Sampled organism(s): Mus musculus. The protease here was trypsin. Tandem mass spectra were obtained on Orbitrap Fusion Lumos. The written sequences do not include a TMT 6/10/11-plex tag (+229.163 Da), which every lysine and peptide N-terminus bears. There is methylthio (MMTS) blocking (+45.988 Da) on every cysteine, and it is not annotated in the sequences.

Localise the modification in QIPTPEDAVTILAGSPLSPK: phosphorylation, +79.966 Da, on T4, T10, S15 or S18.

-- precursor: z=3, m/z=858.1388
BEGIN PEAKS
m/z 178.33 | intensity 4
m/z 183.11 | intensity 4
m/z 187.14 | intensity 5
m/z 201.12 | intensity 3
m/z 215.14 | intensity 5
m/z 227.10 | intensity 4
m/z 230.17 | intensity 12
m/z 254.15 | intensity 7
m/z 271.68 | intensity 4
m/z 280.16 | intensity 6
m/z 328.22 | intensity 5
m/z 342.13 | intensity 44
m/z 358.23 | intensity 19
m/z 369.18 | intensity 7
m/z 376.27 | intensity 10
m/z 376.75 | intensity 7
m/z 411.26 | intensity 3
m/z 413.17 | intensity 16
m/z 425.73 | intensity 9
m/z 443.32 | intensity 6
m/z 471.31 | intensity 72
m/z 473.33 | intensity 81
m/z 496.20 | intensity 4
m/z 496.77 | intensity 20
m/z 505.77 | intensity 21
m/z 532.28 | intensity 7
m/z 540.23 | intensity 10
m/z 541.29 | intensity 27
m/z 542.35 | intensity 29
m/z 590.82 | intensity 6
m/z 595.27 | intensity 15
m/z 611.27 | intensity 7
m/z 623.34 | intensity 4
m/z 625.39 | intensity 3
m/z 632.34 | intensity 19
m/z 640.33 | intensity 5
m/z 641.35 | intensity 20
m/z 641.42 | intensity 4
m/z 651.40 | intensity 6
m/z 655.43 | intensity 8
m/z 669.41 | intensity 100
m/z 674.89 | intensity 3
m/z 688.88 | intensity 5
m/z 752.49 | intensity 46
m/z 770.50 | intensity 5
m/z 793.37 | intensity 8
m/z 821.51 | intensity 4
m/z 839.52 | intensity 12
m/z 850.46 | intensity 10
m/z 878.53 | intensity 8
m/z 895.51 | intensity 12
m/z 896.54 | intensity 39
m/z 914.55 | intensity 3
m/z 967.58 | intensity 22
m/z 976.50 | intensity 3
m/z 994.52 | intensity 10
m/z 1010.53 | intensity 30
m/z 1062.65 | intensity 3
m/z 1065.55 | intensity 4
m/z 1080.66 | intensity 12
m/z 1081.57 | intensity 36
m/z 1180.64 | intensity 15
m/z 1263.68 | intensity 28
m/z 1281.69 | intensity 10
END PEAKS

Answer: S18 (QIPTPEDAVTILAGSPLS(ph)PK). The signal assigned to y5++ at 425.73, y3 at 640.33 and y5 at 850.46 is compatible with S18 and not with S15. Fits S18, not T10: y5++ at 425.73, y5 at 850.46 and b10 at 1281.69. S18, not T4, is consistent with b4 at 669.41, b7 at 1010.53 and b8 at 1081.57.

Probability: 99%
What each peak is: 376.27 (y1); 473.33 (y2); 640.33 (y3); 850.46 (y5); 425.73 (y5++); 994.52 (y7); 1065.55 (y8); 358.23 (b1); 471.31 (b2); 669.41 (b4); 895.51 (b6); 1010.53 (b7); 1081.57 (b8); 1180.64 (b9); 1281.69 (b10); 542.35 (y3-H3PO4); 271.68 (y3-H3PO4++); 655.43 (y4-H3PO4); 328.22 (y4-H3PO4++); 752.49 (y5-H3PO4); 376.75 (y5-H3PO4++); 839.52 (y6-H3PO4); 896.54 (y7-H3PO4); 976.50 (y7-H2O); 967.58 (y8-H3PO4); 1080.66 (y9-H3PO4); 651.40 (b4-H2O); 1263.68 (b10-H2O); 443.32 (a2); 641.42 (a4); 183.11 (internal-VT-H2O); 187.14 (internal-TI-CO); 201.12 (internal-VT); 215.14 (internal-TI); 227.10 (internal-PE); 342.13 (internal-PED); 413.17 (internal-PEDA); 540.23 (internal-PTPED); 611.27 (internal-PTPEDA); 230.17 (tag ion)